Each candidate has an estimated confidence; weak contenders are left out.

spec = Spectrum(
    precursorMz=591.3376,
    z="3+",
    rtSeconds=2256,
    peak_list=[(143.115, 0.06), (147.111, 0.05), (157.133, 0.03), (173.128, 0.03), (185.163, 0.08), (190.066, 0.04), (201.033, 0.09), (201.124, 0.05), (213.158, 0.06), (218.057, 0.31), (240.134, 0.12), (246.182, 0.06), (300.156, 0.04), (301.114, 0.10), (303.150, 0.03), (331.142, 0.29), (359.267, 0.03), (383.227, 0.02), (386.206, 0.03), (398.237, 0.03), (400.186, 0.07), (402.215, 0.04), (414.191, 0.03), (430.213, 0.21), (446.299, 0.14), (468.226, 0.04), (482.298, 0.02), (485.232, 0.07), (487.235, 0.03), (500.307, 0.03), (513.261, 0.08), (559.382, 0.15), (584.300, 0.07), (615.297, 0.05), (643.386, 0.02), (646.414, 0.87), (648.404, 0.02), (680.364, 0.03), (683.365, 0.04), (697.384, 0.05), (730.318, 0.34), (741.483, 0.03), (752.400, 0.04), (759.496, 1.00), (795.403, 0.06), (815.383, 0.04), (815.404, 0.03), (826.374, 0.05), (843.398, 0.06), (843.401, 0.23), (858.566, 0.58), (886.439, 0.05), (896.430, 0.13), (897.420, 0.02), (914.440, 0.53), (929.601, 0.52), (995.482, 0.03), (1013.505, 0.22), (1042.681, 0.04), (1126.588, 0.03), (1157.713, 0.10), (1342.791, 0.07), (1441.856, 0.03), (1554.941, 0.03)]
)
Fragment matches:
mz,ion
147.111,y1 +K
246.182,y2 +V
359.267,y3 +I
446.299,y4 +S
559.382,y5 +L
646.414,y6 +S
759.496,y7 +L
858.566,y8 +V
929.601,y9 +A
1042.681,y10 +L
1157.713,y11 +D
643.386,y12^2 +Q
1342.791,y13 +G
1441.856,y14 +V
1554.941,y15 +I
218.057,b2 +GC[Carbamidomethyl]
331.142,b3 +I
430.213,b4 +V
487.235,b5 +G
615.297,b6 +Q
730.318,b7 +D
843.401,b8 +L
914.440,b9 +A
1013.505,b10 +V
1126.588,b11 +L
741.483,y7-H2O
826.374,b8-NH3
896.430,b9-H2O
897.420,b9-NH3
995.482,b10-H2O
190.066,a2
303.150,a3
402.215,a4
815.404,a8
886.439,a9
173.128,int(LS-CO)
185.163,int(IV-CO)
201.124,int(LS)
213.158,int(IV)
300.156,int(DLA)
301.114,int(GQD)
398.237,int(IVGQ)
Ranking: {"GC[Carbamidomethyl]IVGQDLAVLSLSIVK": "near certain"}
Modified residues: carbamidomethylation on C2 | Elemental formula: C78H138N20O24S | Monoisotopic mass: 1770.9914 Da | Precursor error: -0.2 ppm | Intensity explained: 86% | Bonds covered: 15 of 16 | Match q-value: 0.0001 | Observed mass: 1770.991 Da | Order taken from the database: G1-C2

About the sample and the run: Sample conditions: organism: Schwanniomyces etchellsii; strain: CECT 11406; material: yeast cells. Enzyme used for proteolysis: trypsin. Spectra were acquired on TripleTOF 6600+.